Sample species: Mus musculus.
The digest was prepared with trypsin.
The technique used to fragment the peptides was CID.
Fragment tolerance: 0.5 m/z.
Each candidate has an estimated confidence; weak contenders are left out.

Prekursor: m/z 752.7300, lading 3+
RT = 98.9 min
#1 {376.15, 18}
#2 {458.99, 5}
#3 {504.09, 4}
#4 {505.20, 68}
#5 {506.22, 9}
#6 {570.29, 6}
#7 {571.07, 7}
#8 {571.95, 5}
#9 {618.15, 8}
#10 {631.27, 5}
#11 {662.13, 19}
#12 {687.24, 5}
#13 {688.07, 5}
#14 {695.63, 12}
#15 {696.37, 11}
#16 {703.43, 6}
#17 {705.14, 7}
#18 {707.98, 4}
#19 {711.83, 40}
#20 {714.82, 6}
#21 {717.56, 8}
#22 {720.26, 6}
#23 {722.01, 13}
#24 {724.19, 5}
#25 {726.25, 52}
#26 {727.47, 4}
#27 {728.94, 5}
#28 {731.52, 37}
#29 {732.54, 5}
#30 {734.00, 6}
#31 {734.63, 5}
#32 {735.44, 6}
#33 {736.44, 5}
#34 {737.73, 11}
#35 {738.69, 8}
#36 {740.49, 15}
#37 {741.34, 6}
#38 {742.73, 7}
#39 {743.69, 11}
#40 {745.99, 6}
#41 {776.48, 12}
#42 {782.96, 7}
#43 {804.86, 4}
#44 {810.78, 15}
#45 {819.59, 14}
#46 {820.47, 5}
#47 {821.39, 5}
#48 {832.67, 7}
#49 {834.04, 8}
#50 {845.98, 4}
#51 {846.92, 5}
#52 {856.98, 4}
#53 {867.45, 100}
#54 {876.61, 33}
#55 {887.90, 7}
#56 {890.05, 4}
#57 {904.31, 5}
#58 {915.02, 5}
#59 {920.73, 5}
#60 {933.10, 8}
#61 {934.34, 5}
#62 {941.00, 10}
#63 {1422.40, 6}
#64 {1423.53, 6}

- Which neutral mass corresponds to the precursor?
  Taking the proton mass 1.00728 off the m/z and then multiplying by 3 gives 2255.168 Da.

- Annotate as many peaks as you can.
  376.15 [y1 +K[TMT6plex]] | 505.20 [y2 +E] | 618.15 [y3 +I] | 705.14 [y4 +S] | 834.04 [y5 +E] | 933.10 [y6 +V] | 920.73 [y15++] | 662.13 [b12++] | 1422.40 [b13 +V] | 711.83 [b13++] | 776.48 [b14++ +E] | 819.59 [b15++ +S] | 876.61 [b16++ +I] | 941.00 [b17++ +E] | 687.24 [y4-H2O] | 722.01 [b7-H2O] | 810.78 [b15-H2O++] | 867.45 [b16-H2O++] | 506.22 [y2 isotope] | 1423.53 [b13 isotope]

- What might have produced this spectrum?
  [Acetyl]-MELPAVGEHVFAVESIEK[TMT6plex]
How sure: secure, 98%

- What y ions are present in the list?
  y1, y2, y3, y4, y5, y6 and y15.

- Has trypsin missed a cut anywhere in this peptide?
  No, none.

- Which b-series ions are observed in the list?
  b12, b13, b14, b15, b16 and b17.

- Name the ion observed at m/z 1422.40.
  m/z 1422.40 is labelled b13, which refers to the first 13 residues (MELPAVGEHVFAV), charge 1+.